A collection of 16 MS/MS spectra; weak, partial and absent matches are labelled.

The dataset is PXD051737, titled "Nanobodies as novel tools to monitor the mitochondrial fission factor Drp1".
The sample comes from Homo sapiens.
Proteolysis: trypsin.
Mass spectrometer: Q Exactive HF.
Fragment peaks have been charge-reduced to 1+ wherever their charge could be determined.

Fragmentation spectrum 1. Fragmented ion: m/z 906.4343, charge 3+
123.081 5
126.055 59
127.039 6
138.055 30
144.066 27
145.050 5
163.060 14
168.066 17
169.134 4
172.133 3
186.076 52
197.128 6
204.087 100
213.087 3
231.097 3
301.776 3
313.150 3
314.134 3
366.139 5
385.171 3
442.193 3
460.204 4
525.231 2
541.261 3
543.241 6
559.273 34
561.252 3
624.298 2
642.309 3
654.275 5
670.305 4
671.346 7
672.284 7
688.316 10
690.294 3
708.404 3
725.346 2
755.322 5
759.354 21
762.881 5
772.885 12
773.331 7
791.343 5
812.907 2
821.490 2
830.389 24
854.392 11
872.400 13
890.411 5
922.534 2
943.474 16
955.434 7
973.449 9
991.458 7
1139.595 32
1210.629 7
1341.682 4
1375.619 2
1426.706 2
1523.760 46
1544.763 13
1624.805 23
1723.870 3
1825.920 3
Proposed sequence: none found

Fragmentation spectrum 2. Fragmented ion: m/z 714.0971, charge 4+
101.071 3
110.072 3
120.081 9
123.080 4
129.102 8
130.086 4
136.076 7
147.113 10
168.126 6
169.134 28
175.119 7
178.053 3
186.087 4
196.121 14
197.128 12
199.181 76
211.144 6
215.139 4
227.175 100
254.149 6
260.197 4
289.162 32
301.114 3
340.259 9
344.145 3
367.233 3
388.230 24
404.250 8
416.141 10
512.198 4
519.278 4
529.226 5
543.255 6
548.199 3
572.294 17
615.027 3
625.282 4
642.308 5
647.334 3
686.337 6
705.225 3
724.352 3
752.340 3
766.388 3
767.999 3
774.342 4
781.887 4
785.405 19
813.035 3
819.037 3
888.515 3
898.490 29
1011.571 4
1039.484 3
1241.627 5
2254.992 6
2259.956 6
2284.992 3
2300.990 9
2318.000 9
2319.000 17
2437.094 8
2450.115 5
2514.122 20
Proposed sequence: LILPVGPAGGNQM(ox)LEQYDKLQDGSIK + an iron(III) ion in place of three protons (+52.911 Da) (site open) (prob. 40%)
Peak identities: 227.18 b2+, 199.18 a2+, 169.13 internal-PV-CO, 2514.12 y23+, 2319.00 y21+ iso1, 197.13 internal-PV, 147.11 y1+, 340.26 b3+, 2318.00 y21+, 404.25 y4+, 129.10 y1-H2O+, 136.08 imm(Y), 254.15 internal-PVG, 211.14 internal-LP, 2450.12 b22+, 130.09 y1-NH3+, 519.28 y5+, 260.20 y2+, 186.09 internal-AGG, 101.07 imm(Q), 301.11 internal-QDG, 888.52 y8+, 367.23 internal-LPVG, 647.33 y6+

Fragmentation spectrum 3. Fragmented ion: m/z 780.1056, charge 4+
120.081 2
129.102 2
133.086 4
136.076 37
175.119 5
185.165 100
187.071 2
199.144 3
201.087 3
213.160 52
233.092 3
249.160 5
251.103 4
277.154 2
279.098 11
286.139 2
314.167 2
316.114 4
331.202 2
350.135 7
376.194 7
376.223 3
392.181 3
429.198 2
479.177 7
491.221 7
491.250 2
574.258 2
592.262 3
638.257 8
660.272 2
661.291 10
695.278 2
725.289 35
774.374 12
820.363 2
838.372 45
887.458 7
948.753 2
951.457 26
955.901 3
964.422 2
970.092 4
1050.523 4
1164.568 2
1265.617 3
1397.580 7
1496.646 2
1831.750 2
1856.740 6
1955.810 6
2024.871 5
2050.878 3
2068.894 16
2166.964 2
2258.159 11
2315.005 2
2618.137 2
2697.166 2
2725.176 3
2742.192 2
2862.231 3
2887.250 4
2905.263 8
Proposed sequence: VLYDAEISQIHQSVTDTNVILSM(ox)DNSR with an iron(III) ion in place of three protons (+52.911 Da) (unlocalised) (prob. 90%)
Peak identities: 185.17 a2+, 213.16 b2+, 838.37 y7+, 136.08 imm(Y), 725.29 y6+, 951.46 y8+, 774.37 y7-CH4SO+, 279.10 internal-YD, 661.29 y6-CH4SO+, 2905.26 y25+, 638.26 y5+, 887.46 y8-CH4SO+, 350.14 internal-YDA, 491.22 y4+, 376.19 y3+, 479.18 internal-YDAE, 175.12 y1+, 249.16 internal-LY-CO, 316.11 internal-DAE, 251.10 internal-YD-CO, 1050.52 y9+, 2887.25 y25-H2O+, 392.18 internal-LYD, 201.09 internal-AE, 2725.18 b24-NH3+, 376.22 b3+, 1265.62 y11+, 429.20 internal-DAEI, 491.25 b4+, 2742.19 b24+, 2166.96 b19+, 1164.57 y10+, 277.15 internal-LY, 820.36 y7-H2O+, 574.26 y5-CH4SO+, 1831.75 y16-NH3+, 187.07 internal-DA

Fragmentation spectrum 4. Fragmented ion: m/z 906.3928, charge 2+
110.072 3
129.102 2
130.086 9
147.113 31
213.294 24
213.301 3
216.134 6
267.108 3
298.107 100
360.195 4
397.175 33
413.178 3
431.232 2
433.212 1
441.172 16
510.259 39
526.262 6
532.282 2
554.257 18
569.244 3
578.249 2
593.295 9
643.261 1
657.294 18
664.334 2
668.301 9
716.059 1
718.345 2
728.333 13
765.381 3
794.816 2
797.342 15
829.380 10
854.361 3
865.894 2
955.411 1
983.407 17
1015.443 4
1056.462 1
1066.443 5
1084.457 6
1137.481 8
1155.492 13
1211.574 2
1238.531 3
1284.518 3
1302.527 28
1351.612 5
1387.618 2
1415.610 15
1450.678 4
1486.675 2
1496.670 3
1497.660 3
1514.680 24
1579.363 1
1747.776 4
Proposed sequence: SSEHINEGETAM(ox)LVC(triox)K (prob. 90%)
PTMs: oxidation on M12 and trioxidation on C15
Calculated mass: 1810.7713 Da
Intensity explained: 91%
Peak identities: 298.11 y2+, 510.26 y4+, 397.18 y3+, 147.11 y1+, 1302.53 b12+, 1514.68 b14+, 657.29 y5+, 554.26 b5+, 983.41 b9+, 441.17 b4+, 797.34 b7+, 1415.61 b13+, 728.33 y6+, 1155.49 b11+, 829.38 y7+, 668.30 b6+, 593.30 y5-CH4SO+, 130.09 y1-NH3+, 1137.48 b11-H2O+, 1084.46 b10+, 526.26 a5+, 1066.44 b10-H2O+, 1351.61 b13-CH4SO+, 1015.44 y9+, 1450.68 b14-CH4SO+, 360.20 internal-M(ox)LV, 1238.53 b12-CH4SO+, 110.07 imm(H), 267.11 internal-EH, 1497.66 b14-NH3+, 569.24 b11-H2O++, 1496.67 b14-H2O+, 854.36 b8+, 413.18 a4+, 1284.52 b12-H2O+, 765.38 y7-CH4SO+, 129.10 y1-H2O+, 1387.62 a13+, 431.23 internal-AM(ox)LV, 664.33 y6-CH4SO+, 1486.68 a14+, 578.25 b11++, 433.21 internal-TAM(ox)L, 955.41 a9+, 1056.46 a10+

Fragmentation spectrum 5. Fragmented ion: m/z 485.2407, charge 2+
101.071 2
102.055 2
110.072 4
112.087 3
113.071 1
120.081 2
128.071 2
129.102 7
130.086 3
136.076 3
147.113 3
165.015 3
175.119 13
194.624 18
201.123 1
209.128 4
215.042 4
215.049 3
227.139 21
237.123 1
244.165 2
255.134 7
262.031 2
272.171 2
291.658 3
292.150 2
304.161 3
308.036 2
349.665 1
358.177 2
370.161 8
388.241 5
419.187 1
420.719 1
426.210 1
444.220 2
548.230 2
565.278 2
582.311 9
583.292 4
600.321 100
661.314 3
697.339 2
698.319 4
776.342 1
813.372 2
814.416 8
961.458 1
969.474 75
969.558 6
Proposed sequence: (+26)-EVDPDGRR (prob. 80%)
Peak identities: 600.32 y5+, 969.47 precursor+, 227.14 a2+, 175.12 y1+, 582.31 y5-H2O+, 814.42 y7+, 370.16 b3+, 255.13 b2+, 388.24 y3+, 583.29 y5-NH3+, 698.32 y6-NH3+, 112.09 imm(R-NH3), 291.66 y5-H2O++, 102.06 imm(E), 292.15 y5-NH3++, 697.34 y6-H2O+, 358.18 y6++, 128.07 a1+, 237.12 b2-H2O+, 426.21 internal-PDGR, 349.67 y6-NH3++

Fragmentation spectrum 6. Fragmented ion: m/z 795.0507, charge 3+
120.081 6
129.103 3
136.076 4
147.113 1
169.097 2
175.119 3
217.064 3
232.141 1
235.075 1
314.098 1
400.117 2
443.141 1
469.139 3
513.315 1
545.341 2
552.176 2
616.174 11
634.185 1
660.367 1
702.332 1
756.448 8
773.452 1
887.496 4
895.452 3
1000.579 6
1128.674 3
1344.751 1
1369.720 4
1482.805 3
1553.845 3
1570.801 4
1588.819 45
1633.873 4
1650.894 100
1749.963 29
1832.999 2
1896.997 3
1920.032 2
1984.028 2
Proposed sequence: TC(triox)FSM(ox)VPALQQELDSRPQLR (prob. 85%)
PTMs: trioxidation on C2 and oxidation on M5
Calculated mass: 2382.1308 Da
Intensity explained: 68%
Peak identities: 1650.89 y14+, 1749.96 y15+, 616.17 b5-H2O+, 756.45 y6+, 120.08 imm(F), 1633.87 y14-NH3+, 1369.72 y11+, 469.14 b4-H2O+, 1897.00 y16+, 1482.81 y12+, 1553.85 y13+, 175.12 y1+, 217.06 internal-SM(ox)-H2O, 1833.00 y16-CH4SO+, 1984.03 y17+, 1920.03 y17-CH4SO+, 400.12 b3+, 169.10 internal-PA, 634.19 b5+, 235.08 internal-SM(ox), 513.32 y4+

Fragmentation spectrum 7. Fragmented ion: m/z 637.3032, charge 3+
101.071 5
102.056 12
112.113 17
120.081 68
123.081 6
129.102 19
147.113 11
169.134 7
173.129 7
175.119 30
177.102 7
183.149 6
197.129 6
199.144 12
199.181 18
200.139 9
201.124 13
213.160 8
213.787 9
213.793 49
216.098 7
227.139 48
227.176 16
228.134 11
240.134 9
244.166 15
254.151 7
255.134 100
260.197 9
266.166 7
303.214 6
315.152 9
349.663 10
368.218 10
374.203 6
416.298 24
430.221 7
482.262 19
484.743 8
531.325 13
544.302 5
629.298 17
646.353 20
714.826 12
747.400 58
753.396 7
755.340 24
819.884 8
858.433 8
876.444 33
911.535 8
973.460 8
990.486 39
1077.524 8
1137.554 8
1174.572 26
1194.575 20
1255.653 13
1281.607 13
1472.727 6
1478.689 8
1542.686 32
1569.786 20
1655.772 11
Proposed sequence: (+26)-IDINM(ox)SGFNETDDLKR (prob. 90%)
PTMs: an acetaldehyde adduct on the N-terminus and oxidation on M5
Calculated mass: 1908.8887 Da
Intensity explained: 65%
Peak identities: 255.13 b2+, 120.08 imm(F), 747.40 y6+, 227.14 a2+, 990.49 y8+, 876.44 y7+, 1542.69 y13+, 175.12 y1+, 416.30 y3+, 755.34 b7-H2O+, 646.35 y5+, 1194.58 y10+, 482.26 b4+, 112.11 a1+, 629.30 b5+, 1281.61 y11+, 531.33 y4+, 714.83 y12++, 102.06 imm(E), 1655.77 y14+, 228.13 internal-IN, 368.22 b3+, 200.14 y3-NH3++, 973.46 y8-NH3+, 858.43 y7-H2O+, 819.88 y14-NH3++, 1478.69 y13-CH4SO+, 1137.55 y9+, 266.17 y4++, 374.20 y6++, 303.21 y2+

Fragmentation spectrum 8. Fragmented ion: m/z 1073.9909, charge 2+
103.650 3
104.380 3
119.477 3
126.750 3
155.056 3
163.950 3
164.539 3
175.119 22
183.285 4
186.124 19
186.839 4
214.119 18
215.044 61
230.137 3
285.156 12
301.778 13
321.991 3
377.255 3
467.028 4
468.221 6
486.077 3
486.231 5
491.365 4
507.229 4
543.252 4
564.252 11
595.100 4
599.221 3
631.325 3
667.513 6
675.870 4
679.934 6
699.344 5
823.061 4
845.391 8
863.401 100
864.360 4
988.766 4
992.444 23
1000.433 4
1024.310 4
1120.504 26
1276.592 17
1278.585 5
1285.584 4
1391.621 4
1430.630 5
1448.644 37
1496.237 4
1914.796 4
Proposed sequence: NVASGGGGVGDGVQEPTTGNW(diox)R (prob. 85%)
PTMs: dioxidation on W21
Calculated mass: 2145.9675 Da
Intensity explained: 64%
Peak identities: 863.40 y7+, 1448.64 y13+, 1120.50 y9+, 992.44 y8+, 175.12 y1+, 186.12 a2+, 214.12 b2+, 1276.59 y11+, 285.16 b3+, 564.25 y4+, 845.39 y7-H2O+, 468.22 b6-H2O+, 699.34 b9+, 1430.63 y13-H2O+, 486.23 b6+, 1391.62 y12+, 543.25 b7+, 507.23 y3+

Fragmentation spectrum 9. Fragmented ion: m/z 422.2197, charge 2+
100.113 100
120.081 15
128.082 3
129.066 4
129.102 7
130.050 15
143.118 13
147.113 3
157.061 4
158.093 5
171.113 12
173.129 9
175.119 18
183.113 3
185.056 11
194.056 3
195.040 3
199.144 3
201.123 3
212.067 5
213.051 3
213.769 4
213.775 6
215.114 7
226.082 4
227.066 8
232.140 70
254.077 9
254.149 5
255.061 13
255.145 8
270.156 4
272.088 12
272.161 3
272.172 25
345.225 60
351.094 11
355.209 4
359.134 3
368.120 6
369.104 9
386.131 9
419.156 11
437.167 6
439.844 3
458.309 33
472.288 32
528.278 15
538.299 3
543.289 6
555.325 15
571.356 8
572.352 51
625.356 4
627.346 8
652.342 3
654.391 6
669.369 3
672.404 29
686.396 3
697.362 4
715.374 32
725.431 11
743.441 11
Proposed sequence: (ac)-DNNLLGR (prob. 80%)
Peak identities: 232.14 y2+, 345.23 y3+, 572.35 y5+, 458.31 y4+, 175.12 y1+, 555.33 y5-NH3+, 130.05 a1+, 255.06 b2-NH3+, 143.12 internal-LG-CO, 171.11 internal-LG, 272.09 b2+, 386.13 b3+, 369.10 b3-NH3+, 254.08 b2-H2O+, 215.11 y2-NH3+, 368.12 b3-H2O+, 158.09 y1-NH3+, 669.37 y6-NH3+, 686.40 y6+

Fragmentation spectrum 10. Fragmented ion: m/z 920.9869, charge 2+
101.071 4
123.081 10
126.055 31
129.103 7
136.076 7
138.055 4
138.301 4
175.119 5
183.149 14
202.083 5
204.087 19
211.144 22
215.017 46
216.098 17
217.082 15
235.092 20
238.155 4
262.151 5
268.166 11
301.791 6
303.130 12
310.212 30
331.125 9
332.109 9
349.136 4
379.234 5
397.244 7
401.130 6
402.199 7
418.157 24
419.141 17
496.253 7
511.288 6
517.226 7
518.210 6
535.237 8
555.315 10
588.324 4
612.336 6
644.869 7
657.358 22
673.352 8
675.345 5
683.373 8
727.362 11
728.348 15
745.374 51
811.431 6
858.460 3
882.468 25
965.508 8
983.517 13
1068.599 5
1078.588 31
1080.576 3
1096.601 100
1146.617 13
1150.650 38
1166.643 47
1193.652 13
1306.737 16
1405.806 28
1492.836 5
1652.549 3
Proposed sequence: TPDKLQQATLPIVSNTD (prob. 99%)
PTMs: none
Calculated mass: 1839.9578 Da
Intensity explained: 66%
Peak identities: 1096.60 b10+, 745.37 y7+, 1078.59 b10-H2O+, 310.21 internal-PIV, 1405.81 b13+, 882.47 b8+, 418.16 y4-H2O+, 211.14 internal-LP, 235.09 y2+, 419.14 y4-NH3+, 216.10 internal-NT, 1306.74 b12+, 728.35 y7-NH3+, 217.08 y2-H2O+, 183.15 internal-LP-CO, 983.52 b9+, 1193.65 b11+, 303.13 internal-SNT, 727.36 y7-H2O+, 555.32 b5+, 332.11 y3-NH3+, 331.13 y3-H2O+, 683.37 b6+, 965.51 b9-H2O+, 535.24 y5+, 644.87 b12-H2O++, 517.23 y5-H2O+, 397.24 internal-PIVS, 402.20 internal-VSNT, 811.43 b7+, 518.21 y5-NH3+, 612.34 internal-PIVSNT, 511.29 internal-PIVSN, 1068.60 a10+, 1492.84 b14+, 202.08 internal-SN, 588.32 b11-H2O++, 101.07 imm(Q), 349.14 y3+, 858.46 y8+

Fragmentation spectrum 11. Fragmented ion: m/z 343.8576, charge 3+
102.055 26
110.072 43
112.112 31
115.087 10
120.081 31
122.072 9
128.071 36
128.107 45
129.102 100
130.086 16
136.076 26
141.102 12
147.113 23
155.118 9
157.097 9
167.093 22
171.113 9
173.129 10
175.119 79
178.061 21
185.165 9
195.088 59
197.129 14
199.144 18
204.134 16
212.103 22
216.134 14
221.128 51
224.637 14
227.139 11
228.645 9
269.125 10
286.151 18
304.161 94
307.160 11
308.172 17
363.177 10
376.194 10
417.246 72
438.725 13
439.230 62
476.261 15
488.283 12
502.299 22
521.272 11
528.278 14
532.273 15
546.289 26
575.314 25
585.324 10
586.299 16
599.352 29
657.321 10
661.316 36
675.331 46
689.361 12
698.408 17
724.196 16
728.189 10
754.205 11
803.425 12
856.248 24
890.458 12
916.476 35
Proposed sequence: (+26)-LSKEEIER (prob. 75%)
Peak identities: 304.16 y2+, 175.12 y1+, 417.25 y3+, 675.33 y5+, 112.11 a1+, 102.06 imm(E), 546.29 y4+, 286.15 y2-H2O+, 199.14 a2+, 528.28 y4-H2O+, 890.46 y7+, 803.43 y6+, 227.14 b2+, 307.16 b5++, 657.32 y5-H2O+

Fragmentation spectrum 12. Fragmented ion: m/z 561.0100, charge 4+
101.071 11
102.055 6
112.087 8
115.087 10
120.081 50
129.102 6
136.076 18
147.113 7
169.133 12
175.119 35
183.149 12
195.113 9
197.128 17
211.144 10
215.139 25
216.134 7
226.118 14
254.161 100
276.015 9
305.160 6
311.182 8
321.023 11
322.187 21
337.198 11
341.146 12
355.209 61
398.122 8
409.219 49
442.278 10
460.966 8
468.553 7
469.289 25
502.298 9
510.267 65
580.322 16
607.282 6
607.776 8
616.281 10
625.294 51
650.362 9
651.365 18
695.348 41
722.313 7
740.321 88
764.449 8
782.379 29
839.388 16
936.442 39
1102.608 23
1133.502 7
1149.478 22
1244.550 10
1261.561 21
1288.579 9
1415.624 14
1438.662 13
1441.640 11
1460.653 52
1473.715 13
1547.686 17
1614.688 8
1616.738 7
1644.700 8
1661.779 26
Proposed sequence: unidentified

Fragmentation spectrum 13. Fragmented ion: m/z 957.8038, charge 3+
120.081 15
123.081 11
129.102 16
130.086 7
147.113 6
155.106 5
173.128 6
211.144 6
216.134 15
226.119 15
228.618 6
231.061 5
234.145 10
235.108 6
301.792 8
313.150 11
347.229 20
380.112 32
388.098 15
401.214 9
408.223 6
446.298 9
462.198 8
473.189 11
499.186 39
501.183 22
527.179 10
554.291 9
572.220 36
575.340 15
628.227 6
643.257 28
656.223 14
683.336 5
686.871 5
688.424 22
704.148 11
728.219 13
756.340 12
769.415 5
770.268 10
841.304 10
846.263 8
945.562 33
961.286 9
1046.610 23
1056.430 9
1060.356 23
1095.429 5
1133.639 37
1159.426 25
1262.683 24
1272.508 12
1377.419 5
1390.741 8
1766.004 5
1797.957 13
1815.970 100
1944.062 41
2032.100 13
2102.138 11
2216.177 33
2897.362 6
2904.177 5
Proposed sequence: IC(triox)DFENASKPQSIQESTGSIIEVLSK (prob. 85%)
PTMs: trioxidation on C2
Calculated mass: 2870.3855 Da
Intensity explained: 67%
Peak identities: 1815.97 y17+, 1944.06 y18+, 499.19 a4+, 1133.64 y11+, 945.56 y9+, 2216.18 y21+, 380.11 b3+, 1262.68 y12+, 1046.61 y10+, 688.42 y6+, 347.23 y3+, 129.10 y1-H2O+, 120.08 imm(F), 575.34 y5+, 216.13 y2-H2O+, 226.12 internal-PQ, 656.22 b5+, 1797.96 y17-H2O+, 2102.14 y20+, 313.15 internal-PQS, 841.30 b7+, 234.15 y2+, 527.18 b4+, 770.27 b6+, 446.30 y4+, 554.29 internal-PQSIQ, 1056.43 b9+, 401.21 internal-NASK, 1390.74 y13+, 462.20 internal-FENA, 130.09 y1-NH3+, 147.11 y1+, 628.23 a5+, 686.87 y13-H2O++, 683.34 internal-PQSIQE

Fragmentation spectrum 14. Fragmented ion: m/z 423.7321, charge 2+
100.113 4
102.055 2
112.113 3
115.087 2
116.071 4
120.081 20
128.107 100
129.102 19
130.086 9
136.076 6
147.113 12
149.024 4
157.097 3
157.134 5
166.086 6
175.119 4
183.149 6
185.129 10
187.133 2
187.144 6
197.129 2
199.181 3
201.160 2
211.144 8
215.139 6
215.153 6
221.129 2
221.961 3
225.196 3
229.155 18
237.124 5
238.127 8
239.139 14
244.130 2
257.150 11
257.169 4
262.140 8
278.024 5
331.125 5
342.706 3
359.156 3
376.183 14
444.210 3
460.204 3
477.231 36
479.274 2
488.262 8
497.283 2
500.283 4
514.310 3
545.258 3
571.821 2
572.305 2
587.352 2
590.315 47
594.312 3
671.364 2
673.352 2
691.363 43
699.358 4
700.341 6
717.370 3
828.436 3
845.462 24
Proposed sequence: (ac)-ITITNDK (prob. 85%)
PTMs: acetylation on the N-terminus
Calculated mass: 845.4494 Da
Intensity explained: 64%
Peak identities: 128.11 a1+, 590.32 y5+, 691.36 y6+, 477.23 y4+, 129.10 y1-H2O+, 229.16 a2+, 376.18 y3+, 239.14 b2-H2O+, 147.11 y1+, 257.15 b2+, 130.09 y1-NH3+, 262.14 y2+, 187.14 internal-TI-CO, 215.14 internal-TI, 331.13 internal-TND, 359.16 y3-NH3+, 460.20 y4-NH3+, 444.21 internal-ITND, 673.35 y6-H2O+, 244.13 y2-H2O+, 572.31 y5-H2O+, 197.13 internal-TI-H2O

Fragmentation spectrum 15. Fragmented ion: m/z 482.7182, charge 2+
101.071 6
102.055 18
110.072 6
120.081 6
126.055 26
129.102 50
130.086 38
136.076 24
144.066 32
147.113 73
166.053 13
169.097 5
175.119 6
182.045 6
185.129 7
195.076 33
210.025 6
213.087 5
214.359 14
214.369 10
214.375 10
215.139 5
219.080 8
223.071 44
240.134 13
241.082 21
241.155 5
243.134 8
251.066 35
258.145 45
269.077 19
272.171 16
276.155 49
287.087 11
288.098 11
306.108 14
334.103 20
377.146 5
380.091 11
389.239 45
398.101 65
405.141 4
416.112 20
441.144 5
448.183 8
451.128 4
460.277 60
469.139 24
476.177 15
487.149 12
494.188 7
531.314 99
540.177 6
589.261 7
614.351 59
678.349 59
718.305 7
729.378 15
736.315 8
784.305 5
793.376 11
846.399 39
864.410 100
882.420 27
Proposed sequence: (ac)-EDM(ox)AALEK (prob. 85%)
PTMs: acetylation on the N-terminus and oxidation on M3
Calculated mass: 963.4219 Da
Intensity explained: 50%
Peak identities: 531.31 y5+, 147.11 y1+, 460.28 y4+, 678.35 y6+, 614.35 y6-CH4SO+, 129.10 y1-H2O+, 276.16 y2+, 258.15 y2-H2O+, 389.24 y3+, 130.09 y1-NH3+, 144.07 a1+, 416.11 b3-H2O+, 269.08 b2-H2O+, 102.06 imm(E), 729.38 y7-CH4SO+, 487.15 b4-H2O+, 793.38 y7+, 287.09 b2+, 405.14 internal-DM(ox)AA

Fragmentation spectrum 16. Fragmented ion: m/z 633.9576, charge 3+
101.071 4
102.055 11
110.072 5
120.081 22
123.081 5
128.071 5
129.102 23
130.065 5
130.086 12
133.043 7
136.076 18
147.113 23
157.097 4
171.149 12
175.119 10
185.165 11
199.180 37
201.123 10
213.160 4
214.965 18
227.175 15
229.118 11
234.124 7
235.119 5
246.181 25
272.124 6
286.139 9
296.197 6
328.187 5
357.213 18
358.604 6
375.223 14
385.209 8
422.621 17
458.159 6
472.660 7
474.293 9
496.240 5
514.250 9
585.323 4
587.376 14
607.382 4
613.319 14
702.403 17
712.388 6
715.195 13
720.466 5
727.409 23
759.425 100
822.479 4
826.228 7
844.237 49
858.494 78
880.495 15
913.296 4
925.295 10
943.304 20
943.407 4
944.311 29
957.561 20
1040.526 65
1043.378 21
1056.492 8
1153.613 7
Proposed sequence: M(ox)SINAEEVVVGDLVEVK with an iron(III) ion in place of three protons (+52.911 Da) (unlocalised) (prob. 90%)
Peak identities: 759.43 y7+, 858.49 y8+, 844.24 b7+, 246.18 y2+, 129.10 y1-H2O+, 147.11 y1+, 943.30 b8+, 957.56 y9+, 357.21 y3-H2O+, 702.40 y6+, 375.22 y3+, 587.38 y5+, 715.20 b6+, 130.09 y1-NH3+, 229.12 internal-EV, 102.06 imm(E), 185.17 internal-LV-CO, 201.12 internal-SI, 925.30 b8-H2O+, 286.14 internal-GDL, 474.29 y4+, 385.21 internal-VGDL, 826.23 b7-H2O+, 272.12 internal-VGD, 328.19 internal-EVV, 213.16 internal-LV, 157.10 internal-VG